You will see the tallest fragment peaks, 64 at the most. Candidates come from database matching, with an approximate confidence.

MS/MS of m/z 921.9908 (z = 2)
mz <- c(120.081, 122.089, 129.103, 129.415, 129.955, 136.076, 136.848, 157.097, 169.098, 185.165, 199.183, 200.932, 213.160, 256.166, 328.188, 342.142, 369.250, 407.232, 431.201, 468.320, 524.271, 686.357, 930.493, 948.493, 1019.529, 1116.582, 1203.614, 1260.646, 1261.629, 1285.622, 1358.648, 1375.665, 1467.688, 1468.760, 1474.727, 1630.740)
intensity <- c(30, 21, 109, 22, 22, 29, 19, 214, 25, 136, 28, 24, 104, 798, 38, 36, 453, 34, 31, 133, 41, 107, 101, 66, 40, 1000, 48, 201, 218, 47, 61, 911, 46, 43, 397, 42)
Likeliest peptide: [+43.0058]-LVLVDGSPAYVATHTTR, 0.90
Modified residues: carbamylation on the N-terminus
Chemical formula: C81H131N23O26
Calculated mass: 1841.9636 Da
Error: +1.9 ppm
Bond coverage: 10 of 16
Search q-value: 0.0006
Identified fragments:
m/z 1116.58: y10
m/z 1375.67: y13
m/z 256.17: b2
m/z 369.25: b3
m/z 1474.73: y14
m/z 157.10: b1
m/z 1260.65: y12
m/z 185.17: internal VL-CO
m/z 468.32: b4
m/z 129.10: a1
m/z 686.36: y6
m/z 213.16: internal VL
m/z 948.49: y8
m/z 1358.65: y13-NH3
m/z 1203.61: y11
m/z 1019.53: y9
m/z 328.19: internal LVD
m/z 136.08: imm(Y)
m/z 169.10: internal PA

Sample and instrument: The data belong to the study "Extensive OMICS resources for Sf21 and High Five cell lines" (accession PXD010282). The study covers Spodoptera frugiperda and Trichoplusia ni. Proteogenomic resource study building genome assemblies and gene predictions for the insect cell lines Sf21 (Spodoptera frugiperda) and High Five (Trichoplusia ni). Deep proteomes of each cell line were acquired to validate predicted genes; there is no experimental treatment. Sample details: strain: High Five; material: cells; extract: tryptic peptides, high pH reversed-phase prefractionated; method: MaxQuant Andromeda peak list, HCD FTMS. Proteins were proteolysed with trypsin. The software merged each recognised isotope cluster into one peak at charge 1.